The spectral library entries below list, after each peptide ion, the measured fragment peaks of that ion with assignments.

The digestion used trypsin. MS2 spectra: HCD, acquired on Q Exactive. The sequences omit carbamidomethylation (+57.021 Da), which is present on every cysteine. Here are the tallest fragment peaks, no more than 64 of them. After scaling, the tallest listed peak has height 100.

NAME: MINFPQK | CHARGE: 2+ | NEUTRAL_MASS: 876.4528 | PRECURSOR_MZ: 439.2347
Peak m/z,int,annotation
778.301,3.46,
775.407,3.85,
746.421,18.16,y6
678.350,3.35,
675.361,16.38,
662.389,5.68,
633.337,37.99,y5
616.304,7.92,y5-NH3
592.221,4.54,
544.321,24.45,
531.353,7.39,
519.296,15.78,y4
501.191,5.15,
473.284,16.38,
415.175,9.22,
414.178,3.52,
372.225,73.29,y3
359.175,7.90,b3
354.216,3.31,y3-H2O
337.191,5.00,
336.138,3.17,
315.109,12.95,
287.114,3.23,
281.223,3.79,
278.118,5.21,
275.171,3.66,y2
258.144,3.05,y2-NH3
253.229,5.67,
245.132,13.68,b2
237.135,5.85,
235.119,3.31,
234.124,4.46,
228.135,4.56,IN internal
226.119,20.20,PQ internal
217.137,100.00,a2
205.097,6.34,
197.128,3.29,
187.145,7.26,
187.089,7.75,
179.049,8.36,
177.103,17.31,
175.119,10.88,
175.090,3.51,
173.131,4.68,
172.116,32.74,
171.149,8.21,
171.113,3.64,
170.061,5.79,
169.134,3.56,
165.103,4.57,
159.092,7.22,
147.113,15.45,y1
143.118,8.95,
136.076,11.19,
132.081,3.80,
130.087,9.95,y1-NH3
130.065,8.00,
129.103,17.99,y1-H2O
127.087,16.46,
120.081,38.33,imm(F)
115.087,3.28,
110.072,24.85,
104.053,48.75,imm(M)
101.072,4.26,imm(Q)
Match confidence: probable, 95%

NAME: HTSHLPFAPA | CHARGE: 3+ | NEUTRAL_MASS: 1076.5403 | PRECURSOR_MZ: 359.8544
Peak m/z,int,annotation
618.327,9.07,
604.343,42.99,
603.340,13.55,
576.290,94.09,b5
558.280,16.36,b5-H2O
548.298,31.81,a5
528.279,17.70,
504.319,4.61,
500.280,5.08,
494.238,10.10,
474.328,9.82,
467.227,9.93,
463.207,43.09,b4
446.226,9.99,b8++
445.195,9.59,b4-H2O
432.230,5.20,
410.709,44.70,b7++
401.231,4.38,
396.712,44.02,
387.200,21.64,
339.241,9.33,
338.183,9.66,SHL internal
337.175,55.22,b6++
316.164,17.48,PFA internal
288.649,45.26,b5++
288.204,8.17,
272.174,5.23,
263.139,32.89,
260.198,17.03,
245.129,34.03,
244.165,9.52,
242.186,4.50,
239.114,9.14,b2
233.165,5.39,
232.107,11.05,b4++
229.117,17.58,
227.175,8.81,
217.134,79.35,
217.109,7.54,
213.160,4.37,
204.135,4.38,
201.124,48.95,
200.140,8.07,
199.180,16.49,
189.160,9.75,
187.144,13.73,
187.108,86.77,y2
185.165,11.41,
175.119,71.58,
173.129,41.97,
166.087,4.80,
158.093,5.00,
157.134,12.19,
147.113,56.40,
143.118,19.26,
136.076,47.53,
130.087,28.34,
130.066,10.63,
129.103,77.00,
120.081,100.00,imm(F)
115.087,12.35,
110.072,62.35,imm(H)
104.053,29.79,
101.072,10.02,
Match confidence: confident, 98%

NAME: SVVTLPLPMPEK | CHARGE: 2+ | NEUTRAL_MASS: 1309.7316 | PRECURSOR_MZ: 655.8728
Peak m/z,int,annotation
1124.641,12.51,y10
1110.589,31.30,
1025.572,22.36,y9
1009.537,11.47,
938.502,19.90,
924.525,12.63,y8
880.406,7.76,
811.439,93.26,y7
807.466,13.37,
779.357,5.53,
714.390,6.03,y6
692.428,6.15,b7-H2O
664.330,4.86,
617.299,4.17,
601.302,54.79,y5
593.371,6.30,
494.298,12.14,
482.299,8.94,b5-H2O
464.288,5.27,
439.236,8.25,PLPM internal
429.236,4.76,
406.225,4.54,y7++
387.224,15.08,b4
383.229,10.18,
373.209,44.73,y3
369.214,29.91,b4-H2O
365.221,6.79,
355.197,7.65,y3-H2O
331.235,8.86,
308.197,4.73,PLP internal
302.173,6.80,
296.197,7.34,
286.175,13.43,b3
284.163,8.36,
282.182,4.28,
260.197,4.86,
227.103,4.16,PE internal
217.135,4.09,
215.139,4.86,TL internal
213.160,8.17,
211.144,7.96,LP internal
201.124,44.46,VT internal
197.129,4.11,TL-H2O internal
187.145,4.61,TL-CO internal
187.108,52.64,b2
185.165,8.81,
183.149,5.23,LP-CO internal
183.113,9.22,VT-H2O internal
175.119,7.63,
173.129,100.00,VT-CO internal
173.093,10.06,
159.113,39.11,a2
159.092,5.53,
147.113,12.08,y1
145.097,9.63,
143.118,4.51,
136.076,17.15,
130.087,5.69,y1-NH3
129.103,11.44,y1-H2O
128.107,6.64,
120.081,22.47,
110.072,4.89,
104.053,6.94,imm(M)
101.071,9.12,
Match confidence: confident, 99%

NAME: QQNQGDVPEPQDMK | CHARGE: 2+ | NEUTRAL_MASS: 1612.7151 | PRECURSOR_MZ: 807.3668
Peak m/z,int,annotation
1357.599,13.00,y12
1245.607,4.16,
1214.586,30.86,
1115.498,18.60,y10
995.539,12.73,
989.481,100.00,
943.454,17.21,y8
894.450,11.52,
844.385,70.31,y7
798.857,22.86,parent-NH3++
798.368,24.96,parent-H2O++
790.346,6.93,
789.379,4.56,
770.333,3.79,b7
752.325,7.09,b7-H2O
699.327,4.61,
654.251,12.00,b6-NH3
653.260,12.34,b6-H2O
648.348,4.77,
637.220,6.84,
629.238,14.32,
620.194,5.38,
618.292,65.19,y5
607.803,26.15,
600.277,3.98,y5-H2O
599.281,4.21,
567.238,7.42,PEPQD internal
499.215,5.08,
482.200,13.18,b4-NH3
415.152,5.40,
400.186,4.46,
398.131,4.23,
371.169,5.93,b3
367.126,3.70,
354.142,13.11,b3-NH3
342.491,3.76,
341.219,11.76,
341.146,14.36,PQD internal
327.131,4.57,
301.524,4.04,
301.491,5.60,
278.154,14.72,y2
261.121,4.06,
257.124,13.96,b2
244.165,4.04,
244.092,6.95,QD internal
243.109,5.37,QN internal
240.097,20.62,b2-NH3
239.114,4.79,b2-H2O
227.103,4.98,PE internal
226.119,42.29,PQ internal
215.880,4.17,
213.087,4.09,
201.087,4.45,
183.076,4.50,
173.091,4.46,
147.113,13.34,y1
146.092,6.42,
130.087,3.74,y1-NH3
129.103,5.08,y1-H2O
129.066,4.06,
115.087,6.52,
102.056,3.81,imm(E)
101.071,18.49,a1
Match confidence: confident, 99%